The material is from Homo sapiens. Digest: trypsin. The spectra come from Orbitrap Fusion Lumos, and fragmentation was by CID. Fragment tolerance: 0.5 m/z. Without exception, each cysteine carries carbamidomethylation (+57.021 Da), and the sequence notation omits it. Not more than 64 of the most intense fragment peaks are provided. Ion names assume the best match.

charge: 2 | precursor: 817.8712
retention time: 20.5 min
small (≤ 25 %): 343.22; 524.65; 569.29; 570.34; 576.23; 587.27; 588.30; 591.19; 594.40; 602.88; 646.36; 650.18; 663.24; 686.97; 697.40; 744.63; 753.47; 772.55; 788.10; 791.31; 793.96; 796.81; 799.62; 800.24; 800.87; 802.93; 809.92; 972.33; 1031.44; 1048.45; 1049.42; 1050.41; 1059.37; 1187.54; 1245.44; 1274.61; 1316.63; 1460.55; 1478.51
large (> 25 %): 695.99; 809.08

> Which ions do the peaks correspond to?
576.23  y5
663.24  y6
1048.45  y9
695.99  y12^2+
753.47  y13^2+
587.27  b5
972.33  b8
1059.37  b9
1245.44  b10
1316.63  b11
1460.55  b13
686.97  y12-H2O^2+
809.08  p-H2O^2+
588.30  b5 M+1
1049.42  y9 M+1

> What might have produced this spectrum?
EDVSRPCQSWAGSR (99%)

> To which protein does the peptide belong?
NMDA receptor synaptonuclear signaling and neuronal migration factor (NSMF, Q6X4W1), residues 148 to 161.